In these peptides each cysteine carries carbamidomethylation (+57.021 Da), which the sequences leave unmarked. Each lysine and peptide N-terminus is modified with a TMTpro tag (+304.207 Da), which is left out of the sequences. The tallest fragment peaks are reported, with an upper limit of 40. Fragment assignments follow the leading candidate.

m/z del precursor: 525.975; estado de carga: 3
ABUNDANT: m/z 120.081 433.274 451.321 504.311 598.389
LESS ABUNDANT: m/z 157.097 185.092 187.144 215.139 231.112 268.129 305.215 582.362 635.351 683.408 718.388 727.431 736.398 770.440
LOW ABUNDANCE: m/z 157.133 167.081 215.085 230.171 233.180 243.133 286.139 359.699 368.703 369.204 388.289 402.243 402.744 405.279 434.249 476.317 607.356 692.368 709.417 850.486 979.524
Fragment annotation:
y1	451.321
y2	598.389
y3	727.431
b1	433.274
b2	504.311
b3	635.351
b4	736.398
y3-18	709.417
b4-18	718.388
a1	405.279
a2	476.317
a3	607.356
int TL-28	187.144
int TL	215.139
int LE	243.133
immonium F	120.081
intact tag	305.215
Leading candidate: QAMTLEFK (near certain)
Matched intensity: 68% | Protein's organism: Homo sapiens | Residues whose order the peaks leave open: none

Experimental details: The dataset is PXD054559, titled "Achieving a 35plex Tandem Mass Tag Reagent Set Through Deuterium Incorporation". Organism: Homo sapiens. Experimental condition: material: cells. The digesting enzyme was trypsin. The experiment used HCD for fragmentation.